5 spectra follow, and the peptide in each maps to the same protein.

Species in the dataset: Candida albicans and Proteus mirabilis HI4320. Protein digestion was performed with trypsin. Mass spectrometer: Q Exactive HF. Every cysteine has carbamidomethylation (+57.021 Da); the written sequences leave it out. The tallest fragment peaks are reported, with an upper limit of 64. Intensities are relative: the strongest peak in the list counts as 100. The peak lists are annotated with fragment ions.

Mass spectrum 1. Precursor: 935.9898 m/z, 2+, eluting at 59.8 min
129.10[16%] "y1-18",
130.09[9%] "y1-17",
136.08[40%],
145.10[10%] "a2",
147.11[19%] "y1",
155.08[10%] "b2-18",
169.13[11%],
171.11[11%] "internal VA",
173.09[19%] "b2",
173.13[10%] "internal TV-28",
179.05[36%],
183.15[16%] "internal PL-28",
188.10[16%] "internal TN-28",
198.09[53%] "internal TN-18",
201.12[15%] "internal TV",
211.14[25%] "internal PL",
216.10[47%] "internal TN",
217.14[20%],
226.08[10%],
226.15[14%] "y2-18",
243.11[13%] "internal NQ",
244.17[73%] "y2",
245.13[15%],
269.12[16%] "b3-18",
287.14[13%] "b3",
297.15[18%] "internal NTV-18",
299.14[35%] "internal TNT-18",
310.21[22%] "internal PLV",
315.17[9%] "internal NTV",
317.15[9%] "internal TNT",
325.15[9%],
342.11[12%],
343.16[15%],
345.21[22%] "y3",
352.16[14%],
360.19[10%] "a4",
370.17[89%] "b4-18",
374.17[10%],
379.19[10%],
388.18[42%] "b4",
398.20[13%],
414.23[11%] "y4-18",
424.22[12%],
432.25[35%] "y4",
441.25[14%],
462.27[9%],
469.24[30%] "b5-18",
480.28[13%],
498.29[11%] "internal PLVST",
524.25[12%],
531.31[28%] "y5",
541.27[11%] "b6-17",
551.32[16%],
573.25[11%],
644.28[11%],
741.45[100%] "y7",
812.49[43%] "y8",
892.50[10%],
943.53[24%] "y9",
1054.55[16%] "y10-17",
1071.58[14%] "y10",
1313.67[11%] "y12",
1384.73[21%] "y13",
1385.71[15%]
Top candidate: ATNTVANQQMAPLVSTPK
Confidence: 99%

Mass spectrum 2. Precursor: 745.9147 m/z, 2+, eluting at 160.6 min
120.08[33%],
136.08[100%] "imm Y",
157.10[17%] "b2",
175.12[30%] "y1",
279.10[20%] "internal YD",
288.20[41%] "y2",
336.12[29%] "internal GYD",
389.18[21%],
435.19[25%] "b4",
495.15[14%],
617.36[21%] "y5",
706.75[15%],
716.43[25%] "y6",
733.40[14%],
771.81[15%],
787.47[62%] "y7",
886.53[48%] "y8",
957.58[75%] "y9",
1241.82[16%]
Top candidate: VGYDVAVAVLSELR
Confidence: 99%

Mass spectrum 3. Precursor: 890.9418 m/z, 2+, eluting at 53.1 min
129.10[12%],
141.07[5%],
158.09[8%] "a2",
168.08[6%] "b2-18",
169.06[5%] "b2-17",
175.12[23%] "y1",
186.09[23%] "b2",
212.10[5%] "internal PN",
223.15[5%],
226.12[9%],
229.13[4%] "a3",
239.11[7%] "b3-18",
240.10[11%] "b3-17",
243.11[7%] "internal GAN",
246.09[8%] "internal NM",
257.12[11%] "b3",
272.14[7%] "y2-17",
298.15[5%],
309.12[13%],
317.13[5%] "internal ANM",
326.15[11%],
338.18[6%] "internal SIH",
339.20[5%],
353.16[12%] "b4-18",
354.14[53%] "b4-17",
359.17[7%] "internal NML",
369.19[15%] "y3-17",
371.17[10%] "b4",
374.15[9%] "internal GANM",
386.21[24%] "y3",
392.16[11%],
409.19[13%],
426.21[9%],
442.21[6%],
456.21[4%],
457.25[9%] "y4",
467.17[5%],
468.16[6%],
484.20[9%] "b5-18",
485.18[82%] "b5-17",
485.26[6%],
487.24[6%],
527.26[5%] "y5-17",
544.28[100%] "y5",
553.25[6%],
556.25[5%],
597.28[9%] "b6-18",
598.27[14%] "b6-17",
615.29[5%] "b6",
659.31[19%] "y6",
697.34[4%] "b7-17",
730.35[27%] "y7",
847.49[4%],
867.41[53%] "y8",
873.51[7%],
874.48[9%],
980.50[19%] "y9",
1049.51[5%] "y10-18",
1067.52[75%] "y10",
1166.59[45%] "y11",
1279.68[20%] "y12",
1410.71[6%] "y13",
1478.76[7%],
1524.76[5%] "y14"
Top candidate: QGANMLVSIHADSAPNR
Confidence: 99%

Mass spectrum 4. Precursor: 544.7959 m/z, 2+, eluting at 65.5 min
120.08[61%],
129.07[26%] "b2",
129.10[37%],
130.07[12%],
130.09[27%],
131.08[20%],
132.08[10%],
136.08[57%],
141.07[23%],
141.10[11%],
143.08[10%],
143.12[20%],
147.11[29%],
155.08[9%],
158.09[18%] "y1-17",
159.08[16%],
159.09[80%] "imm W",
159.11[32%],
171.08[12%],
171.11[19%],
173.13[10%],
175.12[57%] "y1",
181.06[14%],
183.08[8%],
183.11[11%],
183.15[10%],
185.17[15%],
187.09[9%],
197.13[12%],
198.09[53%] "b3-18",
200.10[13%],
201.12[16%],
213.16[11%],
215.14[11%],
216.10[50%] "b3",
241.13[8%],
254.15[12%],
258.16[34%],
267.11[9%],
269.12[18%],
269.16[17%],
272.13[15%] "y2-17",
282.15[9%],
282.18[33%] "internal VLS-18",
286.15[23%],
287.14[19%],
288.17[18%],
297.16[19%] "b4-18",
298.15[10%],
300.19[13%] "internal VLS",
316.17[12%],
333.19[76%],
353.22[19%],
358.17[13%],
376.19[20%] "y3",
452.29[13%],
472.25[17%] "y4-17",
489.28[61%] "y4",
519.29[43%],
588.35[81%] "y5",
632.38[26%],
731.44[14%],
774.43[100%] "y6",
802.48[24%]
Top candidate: GASVWVLSNR
Confidence: 99%
Likely interfering peptide: ASQAVLSVWK, 2+, precursor 544.81. Ions: y1 147.11, b2 159.08, b3 287.14, y2 333.19, b4 358.17, y4 519.29, y5 632.38, y6 731.44, y7 802.48

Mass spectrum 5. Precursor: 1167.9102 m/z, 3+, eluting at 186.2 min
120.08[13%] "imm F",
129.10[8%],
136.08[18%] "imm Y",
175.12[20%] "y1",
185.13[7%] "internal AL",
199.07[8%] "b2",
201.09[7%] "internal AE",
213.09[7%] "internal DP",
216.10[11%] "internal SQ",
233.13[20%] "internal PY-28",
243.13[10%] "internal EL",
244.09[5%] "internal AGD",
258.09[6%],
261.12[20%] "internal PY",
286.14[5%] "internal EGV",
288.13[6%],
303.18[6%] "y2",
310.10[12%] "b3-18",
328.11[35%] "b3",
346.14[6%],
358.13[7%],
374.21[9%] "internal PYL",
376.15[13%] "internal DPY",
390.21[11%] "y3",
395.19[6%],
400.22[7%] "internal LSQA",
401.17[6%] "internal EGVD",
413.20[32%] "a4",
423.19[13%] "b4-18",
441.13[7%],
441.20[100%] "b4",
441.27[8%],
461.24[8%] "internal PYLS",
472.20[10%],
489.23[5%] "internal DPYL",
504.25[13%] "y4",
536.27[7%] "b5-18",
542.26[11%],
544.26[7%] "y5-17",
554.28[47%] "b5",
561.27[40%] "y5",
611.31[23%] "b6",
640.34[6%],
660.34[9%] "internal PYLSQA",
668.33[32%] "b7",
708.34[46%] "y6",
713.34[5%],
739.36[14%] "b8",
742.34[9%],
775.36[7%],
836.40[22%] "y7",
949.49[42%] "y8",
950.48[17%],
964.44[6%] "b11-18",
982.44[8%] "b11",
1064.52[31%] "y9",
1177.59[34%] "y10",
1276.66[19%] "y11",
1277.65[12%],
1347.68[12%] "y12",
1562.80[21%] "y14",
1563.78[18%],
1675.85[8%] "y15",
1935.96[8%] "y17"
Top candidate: [Gln->pyro-Glu]-QSELLGGAGDALAEGVDPYLSQAVLDLQFGNSQR
Confidence: 99%

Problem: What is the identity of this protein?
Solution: N-acetylmuramoyl-L-alanine amidase (amiB, B4F202, Proteus mirabilis).

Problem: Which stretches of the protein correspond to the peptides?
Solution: ATNTVANQQMAPLVSTPK (136-153), QGANMLVSIHADSAPNR (246-262), GASVWVLSNR (266-275), QSELLGGAGDALAEGVDPYLSQAVLDLQFGNSQR (291-324), VGYDVAVAVLSELR (325-338).

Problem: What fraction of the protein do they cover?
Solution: They account for 93 of the protein's 411 residues (23%).